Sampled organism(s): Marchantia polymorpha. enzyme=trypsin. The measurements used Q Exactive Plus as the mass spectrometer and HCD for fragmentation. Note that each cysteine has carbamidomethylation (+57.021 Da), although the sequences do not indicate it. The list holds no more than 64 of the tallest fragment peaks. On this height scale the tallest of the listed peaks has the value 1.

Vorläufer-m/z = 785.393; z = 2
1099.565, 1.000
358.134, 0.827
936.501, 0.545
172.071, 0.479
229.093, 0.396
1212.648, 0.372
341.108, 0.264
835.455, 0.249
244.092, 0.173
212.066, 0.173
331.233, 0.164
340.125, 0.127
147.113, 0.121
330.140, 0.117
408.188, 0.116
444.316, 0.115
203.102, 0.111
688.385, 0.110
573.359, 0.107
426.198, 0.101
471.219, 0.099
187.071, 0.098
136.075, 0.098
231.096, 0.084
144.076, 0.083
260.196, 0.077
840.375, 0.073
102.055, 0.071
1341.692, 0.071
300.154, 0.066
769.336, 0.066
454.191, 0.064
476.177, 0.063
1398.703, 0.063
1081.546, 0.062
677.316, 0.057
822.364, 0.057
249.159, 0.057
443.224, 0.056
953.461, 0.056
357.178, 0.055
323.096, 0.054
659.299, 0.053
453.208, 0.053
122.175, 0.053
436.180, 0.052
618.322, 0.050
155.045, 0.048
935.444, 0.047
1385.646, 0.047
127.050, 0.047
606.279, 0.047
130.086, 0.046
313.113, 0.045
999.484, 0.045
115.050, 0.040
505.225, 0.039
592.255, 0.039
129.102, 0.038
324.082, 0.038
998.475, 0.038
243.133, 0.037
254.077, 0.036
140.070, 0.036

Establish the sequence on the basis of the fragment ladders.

Converting the precursor at m/z 785.393 (2+) to neutral mass gives 1568.771 Da.

The y ladder begins at 19.018 (water plus a proton) and is read from the C-terminus:
y1 147.113: +128.095 = K
y2 260.196: +113.083 = L/I
y3 331.233: +71.037 = A
y4 444.316: +113.083 = L/I
y5 573.359: +129.043 = E
y6 688.385: +115.026 = D
y7 835.455: +147.070 = F
y8 936.501: +101.046 = T
y9 1099.565: +163.064 = Y
y10 1212.648: +113.083 = L/I
y11 1341.692: +129.044 = E
y12 1398.703: +57.011 = G
Remaining mass between the last y ion and MH+: 171.08 = perhaps G + N (order unknown)

b ions, from the N-terminus, starting at a proton (1.007):
b2 172.071: +171.064 = perhaps G + N (order unknown)
b3 229.093: +57.022 = G
b4 358.134: +129.041 = E
b5 471.219: +113.085 = L/I

The steps fix (171.064 Da)GELYTFDELALK, where a mass stands for residues that they leave open. Mass does not tell L from I, so L stands for either.

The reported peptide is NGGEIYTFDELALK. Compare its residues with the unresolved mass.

NG accounts for the 171.064 gap (calc. 171.064).
Calculated mass 1568.772 Da; observed 1568.771 Da.

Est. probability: 0.99
Labelled peaks:
m/z 102.055: imm E
m/z 115.050: int GG
m/z 129.102: y1-H2O+
m/z 130.086: y1-NH3+
m/z 136.075: imm Y
m/z 144.076: a2+
m/z 147.113: y1+
m/z 155.045: b2-NH3+
m/z 172.071: b2+
m/z 187.071: int GE
m/z 212.066: b3-NH3+
m/z 229.093: b3+
m/z 243.133: int EI
m/z 244.092: int GGE
m/z 260.196: y2+
m/z 300.154: int GEI
m/z 330.140: a4+
m/z 331.233: y3+
m/z 340.125: b4-H2O+
m/z 341.108: b4-NH3+
m/z 357.178: int GGEI
m/z 358.134: b4+
m/z 443.224: a5+
m/z 444.316: y4+
m/z 453.208: b5-H2O+
m/z 454.191: b5-NH3+
m/z 471.219: b5+
m/z 505.225: int FDEL
m/z 573.359: y5+
m/z 688.385: y6+
m/z 835.455: y7+
m/z 936.501: y8+
m/z 1081.546: y9-H2O+
m/z 1099.565: y9+
m/z 1212.648: y10+
m/z 1341.692: y11+
m/z 1398.703: y12+